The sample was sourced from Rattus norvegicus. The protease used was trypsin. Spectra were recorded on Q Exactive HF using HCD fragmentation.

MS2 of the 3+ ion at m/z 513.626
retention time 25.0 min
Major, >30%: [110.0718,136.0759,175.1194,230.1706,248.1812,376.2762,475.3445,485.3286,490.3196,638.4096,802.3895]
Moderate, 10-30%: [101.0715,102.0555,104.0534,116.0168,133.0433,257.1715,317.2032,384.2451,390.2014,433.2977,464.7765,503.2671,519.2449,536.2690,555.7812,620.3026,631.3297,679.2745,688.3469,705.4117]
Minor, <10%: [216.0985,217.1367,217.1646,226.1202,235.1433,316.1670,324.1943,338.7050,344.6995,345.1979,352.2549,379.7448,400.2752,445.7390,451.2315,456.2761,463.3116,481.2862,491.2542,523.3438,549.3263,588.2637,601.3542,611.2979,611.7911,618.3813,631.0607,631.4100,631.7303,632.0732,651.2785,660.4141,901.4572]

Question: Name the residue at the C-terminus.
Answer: K (lysine).

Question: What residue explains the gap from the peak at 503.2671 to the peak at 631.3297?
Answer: A residue mass of 128.0586, that of glutamine (Q), matches the observed gap of 128.0626.

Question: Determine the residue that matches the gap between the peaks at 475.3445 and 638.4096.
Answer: The match is tyrosine (Y): gap 163.0651, residue mass 163.0633.

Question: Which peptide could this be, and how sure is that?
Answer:
* [TMT6plex]-N[Deamidated]SAQGNVYVK[TMT6plex]: 99%

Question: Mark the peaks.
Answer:
101.07,Q immonium
136.08,Y immonium
230.17,intact tag
317.20,a1
345.20,b1
376.28,y1
475.34,y2
503.27,b3
631.33,b4
638.41,y3
688.35,b5
802.39,b6
901.46,b7

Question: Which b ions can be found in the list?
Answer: b1, b3, b4, b5, b6 and b7.

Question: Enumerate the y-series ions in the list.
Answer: y1, y2 and y3.